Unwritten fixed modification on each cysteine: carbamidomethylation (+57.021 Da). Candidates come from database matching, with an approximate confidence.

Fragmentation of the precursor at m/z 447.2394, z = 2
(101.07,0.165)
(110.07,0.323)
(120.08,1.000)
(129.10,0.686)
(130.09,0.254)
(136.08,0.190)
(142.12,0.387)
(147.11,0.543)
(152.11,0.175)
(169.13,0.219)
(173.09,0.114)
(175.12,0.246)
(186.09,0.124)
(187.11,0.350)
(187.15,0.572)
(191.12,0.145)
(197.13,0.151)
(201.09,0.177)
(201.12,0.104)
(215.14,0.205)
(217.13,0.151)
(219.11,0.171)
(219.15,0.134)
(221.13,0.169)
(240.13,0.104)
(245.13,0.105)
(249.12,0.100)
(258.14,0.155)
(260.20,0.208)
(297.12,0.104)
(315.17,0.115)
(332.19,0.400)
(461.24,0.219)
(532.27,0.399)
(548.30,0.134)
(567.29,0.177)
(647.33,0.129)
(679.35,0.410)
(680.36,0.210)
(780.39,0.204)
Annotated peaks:
- y1, 147.11
- y3, 332.19
- y4, 461.24
- y5, 532.27
- y6, 679.35
- y7, 780.39
- b2, 215.14
- y1-H2O, 129.10
- y1-NH3, 130.09
- y2-NH3, 258.14
- y3-NH3, 315.17
- b2-H2O, 197.13
- a2, 187.15
- int. AE-CO, 173.09
- int. GQ, 186.09
- int. FA-CO, 191.12
- int. AE, 201.09
- int. FA, 219.11
- int. TF-CO, 221.13
- int. TF, 249.12
- imm Q, 101.07
- imm F, 120.08
Ranked matches:
* LTFAEGQK (prob. 0.99)
Chemical formula: C40H64N10O13; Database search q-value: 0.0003; Species: Neurospora crassa; Neutral mass: 892.464 Da; Residues the ladder does not order: G6-Q7

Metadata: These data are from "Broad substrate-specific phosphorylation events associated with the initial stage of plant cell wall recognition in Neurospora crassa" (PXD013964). The sample material stems from Neurospora crassa. Sample details: strain: FGSC 2489; genotype: wild type; medium: Vogel's salts, pre-grown on 2% sucrose; treatment: cellobiose; dose: 0.5%; time: 2 minute. The peptides come from proteins digested with trypsin. Instrument used: Q Exactive.